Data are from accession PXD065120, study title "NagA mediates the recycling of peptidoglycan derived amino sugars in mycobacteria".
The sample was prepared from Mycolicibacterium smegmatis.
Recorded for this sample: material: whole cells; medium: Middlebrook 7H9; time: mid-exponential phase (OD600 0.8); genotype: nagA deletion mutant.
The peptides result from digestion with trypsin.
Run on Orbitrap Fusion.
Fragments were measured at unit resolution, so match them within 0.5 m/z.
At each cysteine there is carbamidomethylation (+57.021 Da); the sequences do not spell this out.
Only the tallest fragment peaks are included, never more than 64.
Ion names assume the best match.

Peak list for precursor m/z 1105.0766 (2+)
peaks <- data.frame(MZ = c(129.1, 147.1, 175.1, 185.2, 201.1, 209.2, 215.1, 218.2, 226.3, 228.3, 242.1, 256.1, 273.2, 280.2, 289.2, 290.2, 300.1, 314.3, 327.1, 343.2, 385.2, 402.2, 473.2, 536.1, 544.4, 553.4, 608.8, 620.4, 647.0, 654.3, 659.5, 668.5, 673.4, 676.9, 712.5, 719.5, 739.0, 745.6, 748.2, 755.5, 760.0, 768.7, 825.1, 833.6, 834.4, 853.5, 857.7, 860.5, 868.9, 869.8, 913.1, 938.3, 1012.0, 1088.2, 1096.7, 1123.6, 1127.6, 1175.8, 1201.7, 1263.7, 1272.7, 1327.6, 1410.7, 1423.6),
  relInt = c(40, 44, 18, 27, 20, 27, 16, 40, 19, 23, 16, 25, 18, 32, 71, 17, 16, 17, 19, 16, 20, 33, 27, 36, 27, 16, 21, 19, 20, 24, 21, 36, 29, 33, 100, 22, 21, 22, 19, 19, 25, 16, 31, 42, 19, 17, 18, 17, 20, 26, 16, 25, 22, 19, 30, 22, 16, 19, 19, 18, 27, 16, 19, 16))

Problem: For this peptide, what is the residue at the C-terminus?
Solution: It is lysine (K).

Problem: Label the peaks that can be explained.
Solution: 147.1: y1 | 218.2: y2 | 289.2: y3 | 402.2: y4 | 473.2: y5 | 544.4: y6 | 673.4: y7 | 1201.7: y13 | 1272.7: y14 | 913.1: y19 2+ | 385.2: b4 | 1123.6: b11 | 676.9: b14 2+ | 1423.6: b15 | 712.5: b15 2+ | 833.6: b17 2+ | 868.9: b18 2+ | 129.1: y1-H2O | 201.1: y2-NH3 | 654.3: b7-NH3

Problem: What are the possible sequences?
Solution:
1. LGTLTNAEHADASAAIEAAIAAK (prob. 99%)

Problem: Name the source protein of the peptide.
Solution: L-glutamate gamma-semialdehyde dehydrogenase (rocA, I7GET1), residues 70 to 92.

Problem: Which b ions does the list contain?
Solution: b4, b11, b14, b15, b17 and b18.